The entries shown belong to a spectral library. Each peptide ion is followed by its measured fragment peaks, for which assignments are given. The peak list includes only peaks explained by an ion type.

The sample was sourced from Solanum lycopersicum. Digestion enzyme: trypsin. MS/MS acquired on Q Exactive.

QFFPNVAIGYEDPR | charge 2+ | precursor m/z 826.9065
120.081=0.17 immonium F
136.076=0.07 immonium Y
171.113=0.01 int(VA)
175.120=0.08 y1
184.109=0.01 int(PN-CO)
212.103=0.12 int(PN)
248.139=0.14 a2
255.146=0.01 y2-NH3
258.125=0.07 b2-H2O
259.107=0.01 b2-NH3
272.172=1.00 y2
276.135=0.13 b2
311.171=0.06 int(PNV)
382.210=0.05 int(PNVA)
405.192=0.02 b3-H2O
406.180=0.04 b3-NH3
423.201=0.12 b3
458.238=0.01 int(FPNV)
716.342=0.04 b6-NH3
736.327=0.09 y6
849.410=0.07 y7
920.446=0.13 y8
1019.518=0.04 y9
1133.564=0.04 y10
1230.610=0.21 y11
1363.621=0.04 b12-H2O
1377.670=0.04 y12
Confidence: 0.99

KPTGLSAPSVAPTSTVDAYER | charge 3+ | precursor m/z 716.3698
136.076=0.02 immonium Y
141.102=0.06 int(AP-CO)
167.082=0.07 int(PS-H2O)
169.097=0.05 int(AP)
171.113=0.21 int(GL)
175.119=0.17 y1
181.097=0.08 int(PT-H2O)
185.092=0.05 int(PS)
199.108=0.19 int(PT)
209.129=0.02 b2-NH3
226.156=0.04 b2
238.118=0.02 int(PTG-H2O)
256.130=0.02 int(PTG)
270.145=0.04 int(APT)
284.160=0.04 b6-NH3^2+
304.163=0.02 y2
327.202=0.02 b3
355.198=0.08 int(APSV)
369.215=0.05 int(PTGL)
376.721=0.02 b8^2+
387.188=0.02 int(PTST)
411.229=0.09 b9-H2O^2+
420.232=0.03 b9^2+
460.765=0.06 b10-H2O^2+
467.225=0.05 y3
469.769=0.05 b10^2+
497.309=0.07 b5
527.283=0.02 int(PTGLSA)
538.262=0.37 y4
569.772=0.27 y10^2+
584.344=0.05 b6
601.283=0.02 int(PTSTVD)
637.367=0.05 b7-H2O
653.289=0.36 y5
655.378=0.31 b7
752.353=0.21 y6
821.452=0.32 b9-H2O
839.462=0.38 b9
853.403=0.24 y7
910.536=0.07 a10
920.528=0.07 b10-H2O
938.531=0.35 b10
940.434=0.50 y8
1023.483=0.02 y9-H2O
1041.483=0.38 y9
1120.523=0.14 y10-H2O
1138.538=1.00 y10
1209.576=0.11 y11
Confidence: 0.99

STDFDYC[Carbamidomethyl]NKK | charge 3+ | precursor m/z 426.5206
120.081=1.00 immonium F
129.102=0.61 y1-H2O
130.087=0.18 y1-NH3
133.043=0.09 immonium C(cam)
136.076=0.51 immonium Y
147.113=0.28 y1
161.092=0.10 a2
171.076=0.07 b2-H2O
189.087=0.09 b2
389.244=0.09 y3
403.179=0.03 int(C[Carbamidomethyl]NK)
414.192=0.04 y6^2+
487.729=0.06 y7^2+
532.260=0.02 y4-NH3
549.284=0.03 y4
712.345=0.09 y5
827.368=0.15 y6
Confidence: 0.95

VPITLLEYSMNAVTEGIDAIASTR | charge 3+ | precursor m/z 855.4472
169.134=0.56 a2
197.129=1.00 b2
286.140=0.03 int(GID)
310.214=0.04 b3
363.198=0.04 y3
371.195=0.05 int(DAIA)
434.238=0.06 y4
547.326=0.03 y5
618.357=0.12 y6
637.427=0.04 b6
733.381=0.18 y7
766.472=0.05 b7
846.463=0.03 y8
903.491=0.25 y9
998.562=0.04 b9-H2O
1032.533=0.12 y10
1133.573=0.24 y11
Confidence: 0.99

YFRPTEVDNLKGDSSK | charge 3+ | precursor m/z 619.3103
120.081=0.13 immonium F
129.102=1.00 y1-H2O
130.086=0.28 y1-NH3
136.076=0.43 immonium Y
147.113=0.41 y1
171.113=0.05 int(PT-CO)
199.108=0.04 int(PT)
200.141=0.12 int(NL-CO)
216.134=0.03 y2-H2O
228.135=0.04 int(NL)
230.079=0.04 int(DN)
234.146=0.11 y2
283.145=0.17 a2
301.151=0.04 int(KGD)
302.650=0.05 y6-NH3^2+
311.135=0.04 b2
311.168=0.04 y6^2+
321.177=0.37 y3
367.708=0.06 y7^2+
397.696=0.10 b6^2+
424.730=0.11 y8^2+
447.228=0.03 b7^2+
467.241=0.19 b3
475.216=0.11 y5-H2O
482.244=0.04 y9^2+
493.225=0.68 y5
504.745=0.05 b8^2+
603.314=0.12 y6-H2O
613.639=0.06 precursor-NH3^3+
621.322=0.64 y6
647.334=0.03 b5-H2O
665.342=0.11 b5
734.407=0.11 y7
768.380=0.12 b13^2+
794.383=0.71 b6
831.423=0.04 y8-NH3
846.923=0.06 y15^2+
848.451=0.06 y8
893.458=0.13 b7
946.458=0.04 y9-NH3
963.483=0.13 y9
1008.476=0.74 b8
1105.494=0.05 b9-NH3
1122.525=0.53 b9
1207.618=0.22 a10
1235.602=0.22 b10
Confidence: 0.99